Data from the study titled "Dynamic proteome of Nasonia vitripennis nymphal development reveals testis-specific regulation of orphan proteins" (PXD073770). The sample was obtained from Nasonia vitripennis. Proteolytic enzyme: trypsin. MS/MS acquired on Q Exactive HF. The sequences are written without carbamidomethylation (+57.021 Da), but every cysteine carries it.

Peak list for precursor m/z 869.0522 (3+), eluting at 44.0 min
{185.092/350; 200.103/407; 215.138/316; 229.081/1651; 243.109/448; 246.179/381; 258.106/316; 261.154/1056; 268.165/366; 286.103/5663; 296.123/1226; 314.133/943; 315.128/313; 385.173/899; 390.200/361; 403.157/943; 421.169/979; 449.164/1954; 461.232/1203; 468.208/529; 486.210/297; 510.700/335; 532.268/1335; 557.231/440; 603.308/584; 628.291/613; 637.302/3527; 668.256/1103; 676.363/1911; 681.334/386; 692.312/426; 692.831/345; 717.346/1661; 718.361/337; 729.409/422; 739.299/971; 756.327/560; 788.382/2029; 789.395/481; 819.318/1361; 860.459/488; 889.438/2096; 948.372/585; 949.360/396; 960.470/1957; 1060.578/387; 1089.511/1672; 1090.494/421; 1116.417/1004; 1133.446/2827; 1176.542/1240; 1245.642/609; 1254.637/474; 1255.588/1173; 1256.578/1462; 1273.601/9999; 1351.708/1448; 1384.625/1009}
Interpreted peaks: 261.154 y2; 390.200 y3; 461.232 y4; 532.268 y5; 603.308 y6; 717.346 y7; 788.382 y8; 889.438 y9; 960.470 y10; 1089.511 y11; 1176.542 y12; 1273.601 y13; 637.302 y13^2; 229.081 b2; 286.103 b3; 449.164 b4; 819.318 b7; 948.372 b8; 1133.446 b10; 1255.588 y13-H2O; 1256.578 y13-NH3; 628.291 y13-H2O^2; 1384.625 y14-NH3; 1116.417 b10-NH3; 258.106 a3; 421.169 a4; 185.092 internal PS; 200.103 internal AQ; 243.109 internal QN; 296.123 internal PSE-H2O; 314.133 internal PSE; 315.128 internal ENA
Ranking:
* [Acetyl]-ADGYQNQENAAQPSEATANAAAENK	0.99
Modifications: acetylation on the N-terminus; Elemental formula: C105H161N33O45; Monoisotopic mass: 2604.1324 Da; Mass error: +0.9 ppm; Bond coverage: 18 of 24; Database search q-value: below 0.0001; Source protein: RRM domain-containing protein (100119193, A0A7M7H8J1)